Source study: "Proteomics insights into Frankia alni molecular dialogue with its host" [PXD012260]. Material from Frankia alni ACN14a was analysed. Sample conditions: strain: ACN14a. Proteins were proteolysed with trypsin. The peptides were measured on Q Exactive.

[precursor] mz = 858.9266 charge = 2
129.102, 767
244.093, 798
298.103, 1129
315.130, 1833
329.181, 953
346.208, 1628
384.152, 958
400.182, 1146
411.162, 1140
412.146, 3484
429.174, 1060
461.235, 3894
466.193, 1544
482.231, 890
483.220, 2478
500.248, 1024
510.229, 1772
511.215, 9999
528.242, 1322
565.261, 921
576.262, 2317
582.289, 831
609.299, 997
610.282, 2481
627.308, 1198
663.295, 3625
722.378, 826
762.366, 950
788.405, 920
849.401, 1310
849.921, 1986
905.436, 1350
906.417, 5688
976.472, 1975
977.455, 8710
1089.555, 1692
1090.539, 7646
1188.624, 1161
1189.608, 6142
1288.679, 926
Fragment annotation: y(3) = 346.21; y(4) = 461.24; y(5) = 576.26; y(6) = 663.30; y(7) = 762.37; y(8) = 849.40; y(9) = 906.42; y(10) = 977.46; y(11) = 1090.54; y(12) = 1189.61; y(13) = 1288.68; b(3) = 315.13; b(4) = 429.17; b(5) = 528.24; b(6) = 627.31; y(1)-H2O = 129.10; y(3)-NH3 = 329.18; b(3)-NH3 = 298.10; b(4)-H2O = 411.16; b(4)-NH3 = 412.15; b(5)-H2O = 510.23; b(5)-NH3 = 511.22; b(6)-H2O = 609.30; b(6)-NH3 = 610.28; b(7)-H2O = 722.38; a(5) = 500.25; p-H2O 2+ = 849.92; int(EN) = 244.09; int(GENV) = 400.18
Peptide candidates:
  QGENVVIAGSVSN(deam)DQAK [very high]
Formula: C70H117N21O29
Monoisotopic mass: 1715.8326 Da
Precursor error: +3.5 ppm
Bonds covered: 12 of 16
Protein: Anti-oxydant protein, AhpC/TSA family (FRAAL0302, Q0RTW8)
Observed mass: 1715.839 Da